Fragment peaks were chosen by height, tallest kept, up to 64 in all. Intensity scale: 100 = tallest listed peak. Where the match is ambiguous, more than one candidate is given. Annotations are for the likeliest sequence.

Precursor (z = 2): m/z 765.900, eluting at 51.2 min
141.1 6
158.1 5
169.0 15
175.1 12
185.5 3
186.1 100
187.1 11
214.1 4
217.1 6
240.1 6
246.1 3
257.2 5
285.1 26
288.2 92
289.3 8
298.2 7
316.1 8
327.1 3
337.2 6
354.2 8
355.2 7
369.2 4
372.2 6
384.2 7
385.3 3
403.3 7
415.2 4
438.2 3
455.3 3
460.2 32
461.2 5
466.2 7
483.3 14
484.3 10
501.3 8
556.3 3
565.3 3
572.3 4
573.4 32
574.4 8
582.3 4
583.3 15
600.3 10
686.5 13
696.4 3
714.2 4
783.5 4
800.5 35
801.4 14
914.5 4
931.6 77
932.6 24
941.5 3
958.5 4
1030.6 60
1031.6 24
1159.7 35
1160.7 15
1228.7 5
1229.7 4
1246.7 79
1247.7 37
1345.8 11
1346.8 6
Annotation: 175.1 -> y_1, 288.2 -> y_2, 403.3 -> y_3, 460.2 -> y_4, 573.4 -> y_5, 686.5 -> y_6, 800.5 -> y_7, 931.6 -> y_8, 466.2 -> y_8^2, 1030.6 -> y_9, 1159.7 -> y_10, 1246.7 -> y_11, 1345.8 -> y_12, 186.1 -> b_2, 285.1 -> b_3, 372.2 -> b_4, 501.3 -> b_5, 600.3 -> b_6, 958.5 -> b_9, 556.3 -> y_5-17, 783.5 -> y_7-17, 914.5 -> y_8-17, 1228.7 -> y_11-18, 169.0 -> b_2-17, 354.2 -> b_4-18, 483.3 -> b_5-18, 582.3 -> b_6-18, 583.3 -> b_6-17, 941.5 -> b_9-17, 257.2 -> a_3, 572.3 -> a_6, 461.2 -> y_4 isotope, 574.4 -> y_5 isotope, 801.4 -> y_7 isotope, 932.6 -> y_8 isotope, 1031.6 -> y_9 isotope, 1160.7 -> y_10 isotope, 1247.7 -> y_11 isotope, 1346.8 -> y_12 isotope
Matches:
- ANVSEVMNIIGDIR (confidence 0.99)
Modifications: none
Formula: C64H111N19O22S
Calculated mass: 1529.7872 Da
Matched intensity: 87%
Backbone bonds with an ion: 12 of 13
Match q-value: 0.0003
Source protein: Ribose-phosphate pyrophosphokinase (prs, B8I058)
Protein positions: 203-216
Observed mass: 1529.785 Da
Order taken from the database: A1-N2

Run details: Sample details: organism: Ruminiclostridium cellulolyticum + Desulfovibrio vulgaris + Methanospirillum hungatei + Methanosaeta concilii; strain: H10 + Hildenborough + JF-1 + GP6; material: cells (quad-culture cell pellet); medium: modified VM medium with 10 g/L cellulose. Proteins were digested with trypsin. Setup: LTQ Orbitrap Elite, HCD. Fragment tolerance: 0.5 m/z.